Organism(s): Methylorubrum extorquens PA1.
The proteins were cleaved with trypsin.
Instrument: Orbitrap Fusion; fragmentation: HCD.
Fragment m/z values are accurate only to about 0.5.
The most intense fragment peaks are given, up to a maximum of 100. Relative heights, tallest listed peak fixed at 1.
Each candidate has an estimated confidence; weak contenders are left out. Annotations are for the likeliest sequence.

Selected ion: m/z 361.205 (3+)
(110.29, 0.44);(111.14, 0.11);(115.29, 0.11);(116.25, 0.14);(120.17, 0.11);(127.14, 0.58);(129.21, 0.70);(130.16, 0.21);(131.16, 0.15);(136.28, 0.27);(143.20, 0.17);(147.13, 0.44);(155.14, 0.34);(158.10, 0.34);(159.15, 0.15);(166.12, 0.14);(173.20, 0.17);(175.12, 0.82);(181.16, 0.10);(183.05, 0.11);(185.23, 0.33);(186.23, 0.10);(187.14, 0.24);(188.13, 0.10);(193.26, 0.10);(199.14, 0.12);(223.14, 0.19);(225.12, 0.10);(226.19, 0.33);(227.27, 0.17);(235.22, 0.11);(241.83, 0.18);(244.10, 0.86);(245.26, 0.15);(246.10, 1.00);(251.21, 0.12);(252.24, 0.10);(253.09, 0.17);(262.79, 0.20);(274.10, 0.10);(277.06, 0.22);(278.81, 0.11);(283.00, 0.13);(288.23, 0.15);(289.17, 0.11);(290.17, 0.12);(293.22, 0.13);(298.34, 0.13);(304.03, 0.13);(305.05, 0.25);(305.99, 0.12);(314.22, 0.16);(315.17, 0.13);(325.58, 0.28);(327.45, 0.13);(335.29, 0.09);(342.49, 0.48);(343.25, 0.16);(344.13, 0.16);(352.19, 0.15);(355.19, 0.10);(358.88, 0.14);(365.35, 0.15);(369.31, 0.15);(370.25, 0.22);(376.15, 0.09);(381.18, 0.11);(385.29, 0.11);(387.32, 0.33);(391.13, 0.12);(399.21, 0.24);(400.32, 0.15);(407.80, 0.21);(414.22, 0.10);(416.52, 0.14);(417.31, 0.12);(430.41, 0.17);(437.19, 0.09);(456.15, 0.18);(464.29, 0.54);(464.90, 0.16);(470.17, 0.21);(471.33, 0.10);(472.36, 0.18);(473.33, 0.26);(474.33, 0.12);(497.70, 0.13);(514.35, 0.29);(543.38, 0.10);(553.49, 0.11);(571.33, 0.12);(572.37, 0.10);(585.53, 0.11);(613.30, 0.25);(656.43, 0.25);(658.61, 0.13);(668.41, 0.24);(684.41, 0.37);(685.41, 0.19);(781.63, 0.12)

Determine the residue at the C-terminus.
That is lysine (K).

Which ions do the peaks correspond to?
127.14 a2
129.21 y1-H2O
147.13 y1
155.14 b2
158.10 y3(2+)
226.19 y2-H2O
244.10 y2
342.49 y9(3+)
407.80 y7(2+)
414.22 y4
464.29 y8(2+)
543.38 y5
668.41 b6

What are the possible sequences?
GPLRDEVAPK
Match probability: 0.99
Alternative assignments: none

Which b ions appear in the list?
b2 and b6.